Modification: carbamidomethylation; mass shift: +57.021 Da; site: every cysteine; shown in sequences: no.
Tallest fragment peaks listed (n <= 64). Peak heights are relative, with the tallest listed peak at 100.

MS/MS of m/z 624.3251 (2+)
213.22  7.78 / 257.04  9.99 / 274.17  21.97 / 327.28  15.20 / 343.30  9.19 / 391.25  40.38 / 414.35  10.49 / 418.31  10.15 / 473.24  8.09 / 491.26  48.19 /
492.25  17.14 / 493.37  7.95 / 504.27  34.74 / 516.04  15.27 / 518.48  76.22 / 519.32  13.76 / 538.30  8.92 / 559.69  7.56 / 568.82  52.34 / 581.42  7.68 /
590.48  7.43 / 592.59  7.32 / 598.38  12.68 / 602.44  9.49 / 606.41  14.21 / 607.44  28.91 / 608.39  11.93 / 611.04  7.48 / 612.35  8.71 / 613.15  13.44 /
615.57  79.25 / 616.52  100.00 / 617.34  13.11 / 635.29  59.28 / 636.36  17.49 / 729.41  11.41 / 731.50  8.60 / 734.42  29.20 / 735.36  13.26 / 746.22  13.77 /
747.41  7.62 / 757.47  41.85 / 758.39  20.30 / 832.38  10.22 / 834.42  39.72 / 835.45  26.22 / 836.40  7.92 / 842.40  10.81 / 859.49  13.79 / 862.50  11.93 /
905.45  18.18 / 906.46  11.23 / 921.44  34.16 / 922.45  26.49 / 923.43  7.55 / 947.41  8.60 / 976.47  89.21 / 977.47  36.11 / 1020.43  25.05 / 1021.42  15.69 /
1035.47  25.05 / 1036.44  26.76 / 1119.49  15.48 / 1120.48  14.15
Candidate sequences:
#1 KVDAPFVPSCK (0.99)
Modified residues: only the fixed ones
Elemental formula: C56H90N14O16S
Calculated monoisotopic mass: 1246.6380 Da
Error: -1.9 ppm
Bonds covered: 6 of 10
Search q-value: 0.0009
Peak annotations:
343.30 → b3
414.35 → b4
473.24 → y4-H2O
491.26 → y4
492.25 → y4 isotope
590.48 → y5
615.57 → p-H2O 2+
729.41 → a7
757.47 → b7
758.39 → b7 isotope
834.42 → y7
835.45 → y7 isotope
905.45 → y8
906.46 → y8 isotope
1020.43 → y9
1021.42 → y9 isotope
1119.49 → y10

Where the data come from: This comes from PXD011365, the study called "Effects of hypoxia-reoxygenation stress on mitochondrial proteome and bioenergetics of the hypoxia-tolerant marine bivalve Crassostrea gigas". The sample derives from Magallana gigas. Recorded for this sample: material: gill mitochondria; extract: phosphoprotein-enriched mitochondrial proteins. The peptides come from proteins digested with trypsin. Fragment masses are of low resolution, good to about 0.5 m/z.